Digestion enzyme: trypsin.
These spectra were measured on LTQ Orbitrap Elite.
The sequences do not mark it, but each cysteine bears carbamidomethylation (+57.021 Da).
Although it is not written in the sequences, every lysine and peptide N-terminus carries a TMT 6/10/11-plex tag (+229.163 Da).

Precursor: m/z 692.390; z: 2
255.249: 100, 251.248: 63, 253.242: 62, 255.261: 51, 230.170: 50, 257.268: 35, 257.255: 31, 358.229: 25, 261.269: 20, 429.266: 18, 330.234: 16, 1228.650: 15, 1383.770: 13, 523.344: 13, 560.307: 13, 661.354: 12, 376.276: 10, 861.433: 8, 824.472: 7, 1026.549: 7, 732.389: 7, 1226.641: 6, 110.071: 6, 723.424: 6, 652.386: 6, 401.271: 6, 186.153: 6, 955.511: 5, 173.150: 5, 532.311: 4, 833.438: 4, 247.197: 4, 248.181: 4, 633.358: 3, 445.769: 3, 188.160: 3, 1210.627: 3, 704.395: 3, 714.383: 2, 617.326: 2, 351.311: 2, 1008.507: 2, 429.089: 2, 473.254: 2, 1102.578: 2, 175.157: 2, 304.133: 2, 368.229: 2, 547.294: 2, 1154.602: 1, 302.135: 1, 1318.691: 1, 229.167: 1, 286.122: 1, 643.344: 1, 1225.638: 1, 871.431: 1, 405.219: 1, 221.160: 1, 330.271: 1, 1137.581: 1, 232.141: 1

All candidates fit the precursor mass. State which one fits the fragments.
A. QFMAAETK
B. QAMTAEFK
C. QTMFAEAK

Option B. Matched b and y ions stand at 4 for A, 14 for B and 4 for C.

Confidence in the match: 99%
Ions assigned: [(230.170, "cleaved tag"), (286.122, "AMT-H2O internal"), (302.135, "TAE internal"), (304.133, "AMT internal"), (330.234, "a1"), (358.229, "b1"), (376.276, "y1"), (401.271, "a2"), (429.266, "b2"), (523.344, "y2"), (532.311, "a3"), (560.307, "b3"), (633.358, "a4"), (643.344, "b4-H2O"), (652.386, "y3"), (661.354, "b4"), (704.395, "a5"), (714.383, "b5-H2O"), (723.424, "y4"), (732.389, "b5"), (824.472, "y5"), (833.438, "a6"), (861.433, "b6"), (955.511, "y6"), (1008.507, "b7"), (1026.549, "y7"), (1383.770, "p")]